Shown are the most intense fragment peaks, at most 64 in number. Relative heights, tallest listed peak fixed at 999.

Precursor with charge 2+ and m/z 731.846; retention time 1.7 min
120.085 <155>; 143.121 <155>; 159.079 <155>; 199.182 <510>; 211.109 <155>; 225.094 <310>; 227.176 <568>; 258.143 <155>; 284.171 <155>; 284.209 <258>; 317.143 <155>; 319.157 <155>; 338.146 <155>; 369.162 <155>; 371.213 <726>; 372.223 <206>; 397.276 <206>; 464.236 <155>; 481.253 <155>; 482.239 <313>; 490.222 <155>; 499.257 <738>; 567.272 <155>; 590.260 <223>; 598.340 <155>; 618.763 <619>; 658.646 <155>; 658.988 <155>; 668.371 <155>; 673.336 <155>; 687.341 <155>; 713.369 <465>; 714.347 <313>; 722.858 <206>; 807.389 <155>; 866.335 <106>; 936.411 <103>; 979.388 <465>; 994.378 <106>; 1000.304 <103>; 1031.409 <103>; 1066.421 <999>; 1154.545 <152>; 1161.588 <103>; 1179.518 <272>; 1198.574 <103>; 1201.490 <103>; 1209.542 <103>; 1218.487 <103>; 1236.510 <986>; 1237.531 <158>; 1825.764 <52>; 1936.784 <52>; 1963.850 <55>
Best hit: LLGISC[Trioxidation]DDVQSHK, probability 70%; or LLGLSC[Trioxidation]DDVQSHK, probability 15%
Assignments for the first candidate:
284.171 → y2
499.257 → y4
598.340 → y5
713.369 → y6
979.388 → y8
1066.421 → y9
590.260 → y10²⁺
1236.510 → y11
618.763 → y11²⁺
227.176 → b2
397.276 → b4
1179.518 → b11
481.253 → y4-H2O
482.239 → y4-NH3
1218.487 → y11-H2O
199.182 → a2
258.143 → internal GIS

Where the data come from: Recorded for this sample: organism: Hordeum vulgare; strain: Golden Promise; material: embryo; extract: phosphopeptide enrichment (HAMMOC, titania). Protease used: trypsin. Spectrometer: TripleTOF 5600.